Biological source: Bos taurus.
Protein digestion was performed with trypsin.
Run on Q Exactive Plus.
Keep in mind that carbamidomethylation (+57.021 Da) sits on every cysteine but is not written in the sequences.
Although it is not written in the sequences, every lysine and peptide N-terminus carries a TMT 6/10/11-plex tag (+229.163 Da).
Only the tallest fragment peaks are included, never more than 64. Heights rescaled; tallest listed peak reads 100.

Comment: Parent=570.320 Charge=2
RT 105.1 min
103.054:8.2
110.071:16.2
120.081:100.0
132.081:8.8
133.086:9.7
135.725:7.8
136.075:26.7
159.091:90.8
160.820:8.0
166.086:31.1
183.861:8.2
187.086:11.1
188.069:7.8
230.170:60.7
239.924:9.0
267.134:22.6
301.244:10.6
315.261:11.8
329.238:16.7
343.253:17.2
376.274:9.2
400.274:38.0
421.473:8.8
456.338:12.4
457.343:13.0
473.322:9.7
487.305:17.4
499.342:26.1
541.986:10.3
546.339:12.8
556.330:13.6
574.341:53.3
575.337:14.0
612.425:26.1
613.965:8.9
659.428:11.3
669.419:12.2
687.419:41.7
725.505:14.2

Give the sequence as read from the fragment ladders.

The 2+ precursor ion, m/z 570.320, has neutral mass 1138.625 Da.

Stepping through the b ions from the N-terminus, beginning from a proton (1.007):
b1 329.238: +328.231 = V with the terminal +229.16
b2 400.274: +71.036 = A
b3 487.305: +87.031 = S
b4 574.341: +87.036 = S
b5 687.419: +113.078 = L/I
Last b -> MH+ - H2O (whole peptide): 434.20 = a gap, left open

That gives VASSL<434.20>; these steps do not settle the rest. L = Leu or Ile.

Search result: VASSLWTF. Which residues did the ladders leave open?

WTF accounts for the 434.20 gap (calc. 434.195).
Whole peptide: calculated 1138.623 Da, measured 1138.625.

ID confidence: 99%
Peaks accounted for: 120.081 is Imm-F; 159.091 is Imm-W; 166.086 is y1; 230.170 is tag ion; 267.134 is y2; 301.244 is a1; 329.238 is b1; 400.274 is b2; 487.305 is b3; 546.339 is a4; 556.330 is b4-H2O; 574.341 is b4; 659.428 is a5; 669.419 is b5-H2O; 687.419 is b5